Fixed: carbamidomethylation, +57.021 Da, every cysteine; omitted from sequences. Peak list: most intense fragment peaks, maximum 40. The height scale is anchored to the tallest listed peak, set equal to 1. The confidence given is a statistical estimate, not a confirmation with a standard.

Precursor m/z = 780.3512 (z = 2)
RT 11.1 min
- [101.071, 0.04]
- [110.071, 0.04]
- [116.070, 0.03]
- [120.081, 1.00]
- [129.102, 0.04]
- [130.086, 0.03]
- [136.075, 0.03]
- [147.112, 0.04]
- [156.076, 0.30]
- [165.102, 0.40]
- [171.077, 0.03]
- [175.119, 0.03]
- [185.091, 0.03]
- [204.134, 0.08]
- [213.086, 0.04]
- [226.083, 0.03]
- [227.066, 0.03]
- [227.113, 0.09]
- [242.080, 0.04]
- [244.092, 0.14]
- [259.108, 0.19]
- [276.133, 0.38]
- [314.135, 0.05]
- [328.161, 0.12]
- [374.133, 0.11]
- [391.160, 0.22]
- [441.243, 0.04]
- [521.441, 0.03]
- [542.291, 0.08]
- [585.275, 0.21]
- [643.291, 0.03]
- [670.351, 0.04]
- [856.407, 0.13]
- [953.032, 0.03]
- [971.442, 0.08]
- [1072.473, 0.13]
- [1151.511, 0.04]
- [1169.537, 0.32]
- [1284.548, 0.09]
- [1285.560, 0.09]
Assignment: FQDPTDGEQTLTAH
Assignment confidence: confident
Modifications: none
Chemical formula: C66H98N18O26
Protein: V-type proton ATPase catalytic subunit A (vatA, P54647)
Position in protein: 586-599
Measured neutral mass: 1558.688 Da
Stretches of unproven order: F1-Q2, P4-T5, G7-E8
Annotation:
101.07	Q immonium
110.07	H immonium
120.08	F immonium
156.08	y1
185.09	int DP-CO
213.09	int DP
227.11	y2
244.09	int QD
259.11	b2-NH3
276.13	b2
314.14	int DPT
328.16	y3
374.13	b3-NH3
391.16	b3
441.24	y4
542.29	y5
585.28	y11^2
670.35	y6
856.41	y8
971.44	y9
1169.54	y11

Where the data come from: Species listed for the study: Dictyostelium discoideum and Salmonella enterica subsp. enterica serovar Typhimurium str. 14028S. Protease used: trypsin. Run on Q Exactive, fragmented with HCD.